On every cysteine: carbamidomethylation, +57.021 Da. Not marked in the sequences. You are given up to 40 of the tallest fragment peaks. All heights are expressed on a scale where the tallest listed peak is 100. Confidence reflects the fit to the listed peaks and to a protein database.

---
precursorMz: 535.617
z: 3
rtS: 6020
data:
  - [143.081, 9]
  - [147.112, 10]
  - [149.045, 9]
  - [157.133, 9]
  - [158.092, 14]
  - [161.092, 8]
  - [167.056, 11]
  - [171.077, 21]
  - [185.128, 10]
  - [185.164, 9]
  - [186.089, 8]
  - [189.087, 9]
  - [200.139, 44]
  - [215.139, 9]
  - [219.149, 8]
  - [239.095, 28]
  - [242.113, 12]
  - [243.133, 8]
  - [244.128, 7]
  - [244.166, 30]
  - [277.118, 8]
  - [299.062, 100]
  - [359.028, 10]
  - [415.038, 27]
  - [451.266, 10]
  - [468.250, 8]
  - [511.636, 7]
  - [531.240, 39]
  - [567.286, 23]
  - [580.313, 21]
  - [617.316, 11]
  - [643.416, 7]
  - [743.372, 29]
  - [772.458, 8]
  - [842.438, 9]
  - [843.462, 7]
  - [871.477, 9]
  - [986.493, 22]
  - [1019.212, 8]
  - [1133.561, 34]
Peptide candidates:
- STALVFDKYELYR 99%
Modifications: none
Molecular formula: C75H113N17O22
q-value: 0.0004
Source protein: Methyltransferase (B9G79_13725, A0A1Z3NAQ8)
Protein positions: 19-31
Neutral mass: 1603.829 Da
Order not fixed by the main ion series: S1-T2, A3-V5, D7-K8, L11-R13
Peak assignments: y3 (451.266), y4 (580.313), y5 (743.372), y7 (986.493), y8 (1133.561), y8++ (567.286), b2 (189.087), y1-NH3 (158.092), b2-H2O (171.077), b3-H2O (242.113), a2 (161.092)

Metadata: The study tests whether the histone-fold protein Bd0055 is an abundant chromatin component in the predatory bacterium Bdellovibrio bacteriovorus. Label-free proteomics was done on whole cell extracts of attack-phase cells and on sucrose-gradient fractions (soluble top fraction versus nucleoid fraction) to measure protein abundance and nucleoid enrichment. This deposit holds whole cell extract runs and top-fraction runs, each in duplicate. Experimental condition: organism: Bdellovibrio bacteriovorus; material: cells; extract: whole cell extract; method: Q Exactive, HCD, 120 min gradient. Digestion enzyme: trypsin. Fragmentation was carried out by HCD.